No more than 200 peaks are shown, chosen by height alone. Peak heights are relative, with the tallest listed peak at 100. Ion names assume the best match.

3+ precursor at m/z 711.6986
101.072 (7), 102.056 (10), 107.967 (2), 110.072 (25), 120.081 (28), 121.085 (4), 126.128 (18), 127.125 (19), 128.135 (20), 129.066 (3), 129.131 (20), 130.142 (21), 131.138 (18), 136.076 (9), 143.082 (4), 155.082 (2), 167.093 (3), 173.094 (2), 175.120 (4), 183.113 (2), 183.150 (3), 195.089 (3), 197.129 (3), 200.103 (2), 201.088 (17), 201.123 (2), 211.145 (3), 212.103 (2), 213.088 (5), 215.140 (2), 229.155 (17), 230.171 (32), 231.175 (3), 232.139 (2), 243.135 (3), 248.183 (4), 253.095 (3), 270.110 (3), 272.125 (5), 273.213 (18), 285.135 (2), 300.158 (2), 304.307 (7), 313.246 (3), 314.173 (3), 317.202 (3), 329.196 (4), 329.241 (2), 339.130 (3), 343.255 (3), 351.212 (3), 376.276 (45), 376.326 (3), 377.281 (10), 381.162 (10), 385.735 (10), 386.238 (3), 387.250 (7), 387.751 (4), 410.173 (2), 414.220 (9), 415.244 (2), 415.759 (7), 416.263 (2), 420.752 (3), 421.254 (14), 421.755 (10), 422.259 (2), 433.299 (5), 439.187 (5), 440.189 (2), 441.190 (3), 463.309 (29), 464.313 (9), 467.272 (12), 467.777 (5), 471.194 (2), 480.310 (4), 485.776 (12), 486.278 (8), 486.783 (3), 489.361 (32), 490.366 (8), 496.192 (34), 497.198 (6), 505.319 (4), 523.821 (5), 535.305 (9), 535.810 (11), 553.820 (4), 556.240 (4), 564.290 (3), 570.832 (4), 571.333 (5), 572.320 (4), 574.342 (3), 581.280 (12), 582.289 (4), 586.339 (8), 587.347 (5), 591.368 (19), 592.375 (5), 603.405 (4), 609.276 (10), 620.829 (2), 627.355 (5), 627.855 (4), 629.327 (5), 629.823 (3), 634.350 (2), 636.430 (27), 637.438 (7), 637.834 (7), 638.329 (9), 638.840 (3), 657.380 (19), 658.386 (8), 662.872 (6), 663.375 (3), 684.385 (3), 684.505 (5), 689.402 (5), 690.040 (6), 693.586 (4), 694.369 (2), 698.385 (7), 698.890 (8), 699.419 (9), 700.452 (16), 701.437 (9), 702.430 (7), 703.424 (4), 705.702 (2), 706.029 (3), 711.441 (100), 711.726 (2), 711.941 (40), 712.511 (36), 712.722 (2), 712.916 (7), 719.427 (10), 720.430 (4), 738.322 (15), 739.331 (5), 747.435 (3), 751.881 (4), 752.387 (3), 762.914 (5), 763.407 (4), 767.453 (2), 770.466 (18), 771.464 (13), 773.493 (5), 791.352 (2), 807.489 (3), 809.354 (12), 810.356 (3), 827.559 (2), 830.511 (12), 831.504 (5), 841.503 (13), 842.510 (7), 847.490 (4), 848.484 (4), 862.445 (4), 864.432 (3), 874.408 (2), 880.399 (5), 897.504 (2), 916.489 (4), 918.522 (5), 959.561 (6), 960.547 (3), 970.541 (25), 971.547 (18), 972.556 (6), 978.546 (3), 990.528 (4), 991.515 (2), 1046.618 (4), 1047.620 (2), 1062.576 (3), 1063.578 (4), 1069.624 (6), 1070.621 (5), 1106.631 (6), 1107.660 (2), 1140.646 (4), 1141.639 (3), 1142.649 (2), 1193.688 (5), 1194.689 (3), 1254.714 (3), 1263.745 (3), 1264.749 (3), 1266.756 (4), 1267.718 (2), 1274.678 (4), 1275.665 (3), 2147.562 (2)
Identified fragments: y1 at 376.276, y2 at 489.361, y3 at 636.430, y4 at 773.493, y4(2+) at 387.250, y5 at 830.511, y5(2+) at 415.759, y6 at 959.561, y7 at 1106.631, y7(2+) at 553.820, y8(2+) at 627.355, y9(2+) at 662.872, y10(2+) at 698.385, y11(2+) at 762.914, b1 at 381.162, b2 at 496.192, b3 at 609.276, b4 at 738.322, b5 at 809.354, b6 at 880.399, b5-H2O at 791.352, a3 at 581.280, parent-H2O(3+) at 705.702, int. EAA at 272.125, int. LEA at 314.173, imm. E at 102.056, imm. H at 110.072, imm. F at 120.081, tag ion at 230.171, reporter at 126.128, reporter at 127.125, reporter at 128.135, reporter at 129.131, reporter at 130.142, reporter at 131.138, imm. F iso1 at 121.085, tag ion iso1 at 231.175, y1 iso1 at 377.281, y4(2+) iso1 at 387.751, y5(2+) iso1 at 416.263, y2 iso1 at 490.366, b2 iso1 at 497.198, a3 iso1 at 582.289, y8(2+) iso1 at 627.855, y3 iso1 at 637.438, y9(2+) iso1 at 663.375, y10(2+) iso1 at 698.890, b4 iso1 at 739.331, b5 iso1 at 810.356
Ranking:
#1 [TMT6plex]-C[Trioxidation]DLEAAFFEGHFLK[TMT6plex]	90%
Mods: a TMT 6/10/11-plex tag on the N-terminus, trioxidation on C1 and a TMT 6/10/11-plex tag on K14
Chemical formula: C92[13C]8H147N19[15N]2O28S
Calculated monoisotopic mass: 2132.0654 Da
Explained intensity: 37%
Bonds covered: 13 of 13
Protein: FHF complex subunit HOOK interacting protein 2A (Fhip2a, D4A3I5)
Order not fixed by the main ion series: none

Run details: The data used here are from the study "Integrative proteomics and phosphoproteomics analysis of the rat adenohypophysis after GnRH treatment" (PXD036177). Species of origin: Rattus norvegicus. Protein cleavage by trypsin. These are HCD spectra acquired on Q Exactive HF.